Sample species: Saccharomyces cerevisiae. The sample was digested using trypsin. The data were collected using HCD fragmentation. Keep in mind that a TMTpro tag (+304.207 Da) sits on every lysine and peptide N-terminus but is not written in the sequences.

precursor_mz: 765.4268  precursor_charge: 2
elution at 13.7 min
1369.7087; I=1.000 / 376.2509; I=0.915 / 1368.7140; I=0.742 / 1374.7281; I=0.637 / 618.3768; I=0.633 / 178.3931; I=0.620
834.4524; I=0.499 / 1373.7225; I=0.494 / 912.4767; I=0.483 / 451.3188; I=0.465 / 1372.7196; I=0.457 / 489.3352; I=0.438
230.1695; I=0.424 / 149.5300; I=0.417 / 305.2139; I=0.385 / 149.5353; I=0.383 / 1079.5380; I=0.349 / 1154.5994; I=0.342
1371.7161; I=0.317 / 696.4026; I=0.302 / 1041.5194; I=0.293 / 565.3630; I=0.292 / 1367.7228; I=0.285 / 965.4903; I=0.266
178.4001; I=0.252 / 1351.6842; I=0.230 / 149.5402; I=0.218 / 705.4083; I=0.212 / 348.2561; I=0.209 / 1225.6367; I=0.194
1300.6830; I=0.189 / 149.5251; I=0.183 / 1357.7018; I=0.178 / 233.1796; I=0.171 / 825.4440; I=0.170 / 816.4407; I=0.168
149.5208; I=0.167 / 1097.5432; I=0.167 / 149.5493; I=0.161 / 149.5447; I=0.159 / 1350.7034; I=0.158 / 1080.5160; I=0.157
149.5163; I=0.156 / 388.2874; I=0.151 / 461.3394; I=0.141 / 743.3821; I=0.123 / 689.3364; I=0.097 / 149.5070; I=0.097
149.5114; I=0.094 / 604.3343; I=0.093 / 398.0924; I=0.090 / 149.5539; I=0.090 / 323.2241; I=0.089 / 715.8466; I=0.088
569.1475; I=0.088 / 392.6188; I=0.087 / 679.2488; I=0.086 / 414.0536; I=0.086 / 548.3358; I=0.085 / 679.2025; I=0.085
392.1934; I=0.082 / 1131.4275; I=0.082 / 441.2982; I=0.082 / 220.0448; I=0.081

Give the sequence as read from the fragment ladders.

The precursor sits at m/z 765.4268 with charge 2+, so the neutral mass is 1528.839 Da.

We read the y series from the C-terminus, starting from water plus a proton (19.018):
y1 451.3188: +432.3010 = K(+304.21)
y2 565.3630: +114.0442 = N
y3 696.4026: +131.0396 = M
y4 825.4440: +129.0414 = E
y5 912.4767: +87.0327 = S
y6 1041.5194: +129.0427 = E
y7 1154.5994: +113.0800 = L/I
What remains between the final y ion and the whole peptide (MH+)? 375.25 = A with the terminal +304.21

The b series is read from the N-terminus and starts from a proton (1.007):
b1 376.2509: +375.2436 = A with the terminal +304.21
b2 489.3352: +113.0843 = L/I
b3 618.3768: +129.0416 = E
b4 705.4083: +87.0315 = S
b5 834.4524: +129.0441 = E
b6 965.4903: +131.0379 = M
b7 1079.5380: +114.0477 = N
Step from the final b ion to the whole peptide (MH+ - H2O): 432.30 = K(+304.21)

The peptide AIESEMNK is the match, with a theoretical mass of 1528.842 Da. These steps cannot tell L from I.

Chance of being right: 99%
Labelled peaks: 305.2139: whole tag, 348.2561: a1, 376.2509: b1, 451.3188: y1, 461.3394: a2, 489.3352: b2, 548.3358: y2-NH3, 565.3630: y2, 618.3768: b3, 696.4026: y3, 705.4083: b4, 816.4407: b5-H2O, 825.4440: y4, 834.4524: b5, 912.4767: y5, 965.4903: b6, 1041.5194: y6, 1079.5380: b7, 1154.5994: y7